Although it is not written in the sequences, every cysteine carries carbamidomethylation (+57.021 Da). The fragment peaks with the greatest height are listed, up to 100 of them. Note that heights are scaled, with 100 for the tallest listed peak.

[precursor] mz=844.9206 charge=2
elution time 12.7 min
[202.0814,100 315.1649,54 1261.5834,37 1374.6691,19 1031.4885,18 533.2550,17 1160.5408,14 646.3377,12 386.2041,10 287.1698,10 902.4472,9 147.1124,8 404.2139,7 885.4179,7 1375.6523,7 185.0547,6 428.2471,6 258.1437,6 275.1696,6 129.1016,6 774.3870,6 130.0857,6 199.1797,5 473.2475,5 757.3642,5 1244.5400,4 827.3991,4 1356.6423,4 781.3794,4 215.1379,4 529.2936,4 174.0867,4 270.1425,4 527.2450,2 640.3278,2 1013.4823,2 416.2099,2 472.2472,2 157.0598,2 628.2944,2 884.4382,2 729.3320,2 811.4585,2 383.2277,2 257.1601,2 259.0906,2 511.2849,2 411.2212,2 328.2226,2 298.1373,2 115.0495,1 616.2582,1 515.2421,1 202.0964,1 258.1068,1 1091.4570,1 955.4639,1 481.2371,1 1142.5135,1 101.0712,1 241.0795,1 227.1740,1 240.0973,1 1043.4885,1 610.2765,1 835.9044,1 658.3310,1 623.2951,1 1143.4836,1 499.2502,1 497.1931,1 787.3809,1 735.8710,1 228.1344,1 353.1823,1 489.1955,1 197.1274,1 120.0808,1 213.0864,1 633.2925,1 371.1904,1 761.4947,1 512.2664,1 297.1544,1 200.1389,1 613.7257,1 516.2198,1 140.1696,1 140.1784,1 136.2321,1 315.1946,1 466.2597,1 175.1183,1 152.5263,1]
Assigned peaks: {"y1": 147.1124, "y2": 275.1696, "y3": 404.2139, "y4": 533.2550, "y5": 646.3377, "y6": 774.3870, "y7": 902.4472, "y8": 1031.4885, "y9": 1160.5408, "y10": 1261.5834, "y11": 1374.6691, "b2": 202.0814, "b3": 315.1649, "b4": 428.2471, "b5": 529.2936, "b6": 658.3310, "b7": 787.3809, "b9": 1043.4885, "y1-H2O": 129.1016, "y1-NH3": 130.0857, "y2-H2O": 257.1601, "y2-NH3": 258.1437, "y3-H2O": 386.2041, "y4-H2O": 515.2421, "y4-NH3": 516.2198, "y6-NH3": 757.3642, "y7-H2O": 884.4382, "y7-NH3": 885.4179, "y8-H2O": 1013.4823, "y9-H2O": 1142.5135, "y10-NH3": 1244.5400, "y11-H2O": 1356.6423, "y12-NH3++": 735.8710, "b2-NH3": 185.0547, "b3-H2O": 297.1544, "b3-NH3": 298.1373, "b4-NH3": 411.2212, "b5-H2O": 511.2849, "b5-NH3": 512.2664, "b6-H2O": 640.3278, "a2": 174.0867, "a3": 287.1698, "parent-H2O++": 835.9044, "internal LT-H2O": 197.1274, "internal IL-CO": 199.1797, "internal NI-CO": 200.1389, "internal LT": 215.1379, "internal IL": 227.1740, "internal NI": 228.1344, "internal EQ-H2O": 240.0973, "internal EE-H2O": 241.0795, "internal EQ": 258.1068, "internal EE": 259.0906, "internal ILT": 328.2226, "internal QLE-H2O": 353.1823, "internal QLE": 371.1904, "internal EQQL": 499.2502, "imm. Q": 101.0712}
Suggested sequence: SNILTEEQQLEEQK - very high, 99%
Monoisotopic mass: 1687.8265 Da
Error: +0.1 ppm
Explained intensity: 87%
Bond coverage: 12 of 13
Source protein: Clustered mitochondria protein homolog (clua, O15818)
Position in protein: 159-172
Taxon: Dictyostelium discoideum
Order not shown by the fragments: S1-N2

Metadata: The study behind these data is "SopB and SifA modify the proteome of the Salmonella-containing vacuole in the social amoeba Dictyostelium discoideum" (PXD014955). Organisms in this study: Dictyostelium discoideum and Salmonella enterica subsp. enterica serovar Typhimurium str. 14028S. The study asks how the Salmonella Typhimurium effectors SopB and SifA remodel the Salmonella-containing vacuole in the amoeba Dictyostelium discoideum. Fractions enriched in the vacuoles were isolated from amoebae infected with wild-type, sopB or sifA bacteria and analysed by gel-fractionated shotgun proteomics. The sample: fraction: gel slice 3. The proteins underwent trypsin digestion. The instrument was Q Exactive, and the fragmentation method was HCD.